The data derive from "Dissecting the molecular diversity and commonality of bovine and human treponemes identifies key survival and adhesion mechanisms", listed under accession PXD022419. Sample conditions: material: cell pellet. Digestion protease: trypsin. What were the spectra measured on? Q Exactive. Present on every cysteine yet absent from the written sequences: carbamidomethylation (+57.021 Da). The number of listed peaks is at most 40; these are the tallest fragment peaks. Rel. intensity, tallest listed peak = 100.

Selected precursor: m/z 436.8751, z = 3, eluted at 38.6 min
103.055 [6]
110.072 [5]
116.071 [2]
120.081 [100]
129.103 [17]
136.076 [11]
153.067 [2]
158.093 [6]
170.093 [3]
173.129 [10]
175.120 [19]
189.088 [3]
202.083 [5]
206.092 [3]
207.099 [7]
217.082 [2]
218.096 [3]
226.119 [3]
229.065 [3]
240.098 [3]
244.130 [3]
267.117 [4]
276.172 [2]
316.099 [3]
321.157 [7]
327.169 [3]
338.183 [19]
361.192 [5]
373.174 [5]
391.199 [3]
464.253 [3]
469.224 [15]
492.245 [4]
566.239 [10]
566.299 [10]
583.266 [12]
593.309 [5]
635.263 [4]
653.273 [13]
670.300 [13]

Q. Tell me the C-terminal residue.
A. Arginine [R].

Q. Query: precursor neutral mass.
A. The value is 1307.603 Da, the product of (m/z − 1.00728) and 3.

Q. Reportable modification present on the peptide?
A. None to report.

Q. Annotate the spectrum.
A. 175.120 y1 +R; 338.183 y2 +Y; 469.224 y3 +M; 583.266 y4 +N; 670.300 y5 +S; 276.172 b2 +FK; 391.199 b3 +D; 492.245 b4 +T; 158.093 y1-NH3; 321.157 y2-NH3; 566.239 y4-NH3; 653.273 y5-NH3; 464.253 a4; 189.088 internal DT-CO; 202.083 internal SN; 217.082 internal DT; 244.130 internal KD; 120.081 imm F; 136.076 imm Y

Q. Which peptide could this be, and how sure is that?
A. FKDTFSNMYR
Probability: 98%

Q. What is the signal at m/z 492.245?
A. The peak at m/z 492.245 belongs to b4, i.e. the first 4 residues (FKDT), charge 1+.

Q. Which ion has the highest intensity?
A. The identity of the m/z 120.081 peak is imm F: the immonium ion of phenylalanine.

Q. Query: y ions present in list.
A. y1, y2, y3, y4 and y5.

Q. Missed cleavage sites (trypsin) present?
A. 1, located after K2.